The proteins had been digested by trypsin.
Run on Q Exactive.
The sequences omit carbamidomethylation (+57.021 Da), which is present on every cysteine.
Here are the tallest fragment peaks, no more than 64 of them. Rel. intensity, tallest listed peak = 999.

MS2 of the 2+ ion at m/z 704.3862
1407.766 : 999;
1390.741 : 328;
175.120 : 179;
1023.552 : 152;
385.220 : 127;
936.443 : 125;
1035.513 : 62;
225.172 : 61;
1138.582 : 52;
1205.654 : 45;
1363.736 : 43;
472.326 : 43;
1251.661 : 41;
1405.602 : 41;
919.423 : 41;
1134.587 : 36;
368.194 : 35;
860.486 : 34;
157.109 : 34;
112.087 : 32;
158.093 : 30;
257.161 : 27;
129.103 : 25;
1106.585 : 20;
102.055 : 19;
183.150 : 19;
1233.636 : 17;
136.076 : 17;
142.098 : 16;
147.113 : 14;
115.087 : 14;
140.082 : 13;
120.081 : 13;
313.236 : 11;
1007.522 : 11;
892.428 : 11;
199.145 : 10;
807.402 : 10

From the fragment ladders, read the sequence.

Precursor m/z 704.3862 at 2+ works out to 1406.758 Da neutral mass.

y ions in order from the C-terminus, measured from water plus a proton (19.018):
y1 175.120: +156.102 = R
y(n) 472.326: +297.206 = an open gap
y(n) 860.486: +388.160 = an open gap
y(n) 1023.552: +163.066 = Y
y(n) 1138.582: +115.030 = D
y(n) 1251.661: +113.079 = L/I
Remainder from the last y ion to MH+: 156.10 = R

b ladder, starting at 1.007 for a proton, read from the N-terminus:
b(n) 385.220: +384.213 = an open gap
b(n) 807.402: +422.182 = an open gap
b(n) 936.443: +129.041 = E
b(n) 1035.513: +99.070 = V
b(n) 1134.587: +99.074 = V
(MH+ - H2O) less the final b ion: 255.17 = a gap consistent with R + V

The complement of y 860.486 lies 259.12 from b 807.402: a gap consistent with C(+57.02) + V, or K + M, or M + Q
The complement of y 175.120 lies 99.07 from b 1134.587: V

From these steps alone: RLDY(259.12 Da)EVVVR. L stands for leucine or isoleucine, which have the same mass.

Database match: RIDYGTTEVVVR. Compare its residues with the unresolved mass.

GTT weighs 259.117, for the gap of 259.12.
Peptide mass: 1406.752 Da (calculated).

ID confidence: high, 99%
Fragment ions: 102.055 imm. E, 112.087 imm. R-NH3, 136.076 imm. Y, 157.109 y(1)-H2O, 158.093 y(1)-NH3, 175.120 y(1), 257.161 y(2)-NH3, 368.194 b(3)-NH3, 385.220 b(3), 472.326 y(4), 807.402 b(7), 860.486 y(8), 919.423 b(8)-NH3, 936.443 b(8), 1007.522 a(9), 1023.552 y(9), 1035.513 b(9), 1106.585 a(10), 1134.587 b(10), 1138.582 y(10), 1251.661 y(11), 1407.766 parent